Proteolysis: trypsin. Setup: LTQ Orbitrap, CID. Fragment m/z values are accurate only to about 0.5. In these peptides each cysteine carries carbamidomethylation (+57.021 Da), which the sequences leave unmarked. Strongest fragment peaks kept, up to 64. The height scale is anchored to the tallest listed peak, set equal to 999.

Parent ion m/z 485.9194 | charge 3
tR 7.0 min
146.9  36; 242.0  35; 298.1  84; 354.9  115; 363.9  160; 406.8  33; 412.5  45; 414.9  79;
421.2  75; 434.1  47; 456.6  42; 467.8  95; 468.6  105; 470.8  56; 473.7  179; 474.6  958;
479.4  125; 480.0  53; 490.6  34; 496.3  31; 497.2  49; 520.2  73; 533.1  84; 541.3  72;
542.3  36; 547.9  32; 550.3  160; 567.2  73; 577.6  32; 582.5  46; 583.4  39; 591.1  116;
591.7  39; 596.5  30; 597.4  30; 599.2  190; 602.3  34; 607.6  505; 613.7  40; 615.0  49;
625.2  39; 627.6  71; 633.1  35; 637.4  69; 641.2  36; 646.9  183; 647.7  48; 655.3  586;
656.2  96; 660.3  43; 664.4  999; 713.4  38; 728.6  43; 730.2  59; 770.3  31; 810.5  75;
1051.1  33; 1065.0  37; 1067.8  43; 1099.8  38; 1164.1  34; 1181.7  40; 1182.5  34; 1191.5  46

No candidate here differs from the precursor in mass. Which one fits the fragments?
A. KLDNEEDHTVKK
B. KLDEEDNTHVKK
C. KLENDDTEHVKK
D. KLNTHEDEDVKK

Best fit: B

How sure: 0.99
Marked peaks:
354.9	y6-H2O^2+
363.9	y6^2+
421.2	y7^2+
533.1	b9-H2O^2+ or b9-NH3^2+
550.3	y9^2+
591.1	b10^2+
599.2	y10-H2O^2+ or y10-NH3^2+
607.6	y10^2+
655.3	b11^2+
664.4	y11^2+
1181.7	b10
1182.5	b10 isotope